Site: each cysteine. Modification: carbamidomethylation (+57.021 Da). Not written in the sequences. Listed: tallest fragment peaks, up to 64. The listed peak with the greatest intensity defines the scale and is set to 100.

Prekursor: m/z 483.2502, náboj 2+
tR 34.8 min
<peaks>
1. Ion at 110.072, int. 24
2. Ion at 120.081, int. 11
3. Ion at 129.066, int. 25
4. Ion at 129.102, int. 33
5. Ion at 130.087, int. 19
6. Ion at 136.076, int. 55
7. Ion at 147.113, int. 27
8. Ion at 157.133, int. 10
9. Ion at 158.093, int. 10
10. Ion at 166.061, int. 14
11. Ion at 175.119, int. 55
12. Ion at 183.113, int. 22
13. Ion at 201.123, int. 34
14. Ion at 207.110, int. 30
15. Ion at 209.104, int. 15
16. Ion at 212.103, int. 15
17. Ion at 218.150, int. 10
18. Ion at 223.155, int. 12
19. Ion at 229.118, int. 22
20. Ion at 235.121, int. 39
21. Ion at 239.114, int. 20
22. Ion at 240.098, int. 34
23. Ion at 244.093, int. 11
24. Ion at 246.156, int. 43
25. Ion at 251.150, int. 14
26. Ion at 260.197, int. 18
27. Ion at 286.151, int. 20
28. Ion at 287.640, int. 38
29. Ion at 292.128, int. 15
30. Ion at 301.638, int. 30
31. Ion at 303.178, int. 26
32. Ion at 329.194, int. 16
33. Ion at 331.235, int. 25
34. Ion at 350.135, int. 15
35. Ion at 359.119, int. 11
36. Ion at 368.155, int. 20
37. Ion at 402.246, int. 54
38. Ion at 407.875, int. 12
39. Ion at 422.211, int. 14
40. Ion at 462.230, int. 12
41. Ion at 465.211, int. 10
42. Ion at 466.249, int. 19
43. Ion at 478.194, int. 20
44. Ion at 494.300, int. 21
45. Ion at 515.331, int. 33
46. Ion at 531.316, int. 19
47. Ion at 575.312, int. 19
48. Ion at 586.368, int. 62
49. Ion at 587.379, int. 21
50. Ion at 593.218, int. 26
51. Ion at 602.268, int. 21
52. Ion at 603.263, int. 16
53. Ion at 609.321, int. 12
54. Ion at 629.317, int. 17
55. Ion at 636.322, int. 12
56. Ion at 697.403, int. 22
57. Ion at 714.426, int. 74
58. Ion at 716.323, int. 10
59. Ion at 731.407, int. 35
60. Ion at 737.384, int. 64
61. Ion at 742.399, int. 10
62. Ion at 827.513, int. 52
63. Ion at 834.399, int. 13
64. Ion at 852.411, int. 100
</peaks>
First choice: IDGADYAIK
Confidence: almost certain, 99%
Formula: C43H68N10O15 | Precursor mass error: -0.7 ppm | Intensity explained: 29% | Cleavages seen: 7 of 8 | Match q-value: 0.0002 | Precursor neutral mass: 964.486 Da
Labelled peaks: 852.41 y8, 737.38 y7, 136.08 imm. Y, 201.12 a2, 129.10 y1-H2O, 147.11 y1, 331.24 y3, 229.12 b2, 494.30 y4, 130.09 y1-NH3, 260.20 y2, 350.14 int ADY, 834.40 y8-H2O, 609.32 y5, 359.12 int DGAD, 244.09 int DGA

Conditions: The biological material was derived from Moorella thermoacetica ATCC 39073. Sample conditions: strain: ATCC 39073. The proteins had been digested by trypsin. Which instrument and fragmentation? Orbitrap Fusion Lumos and HCD.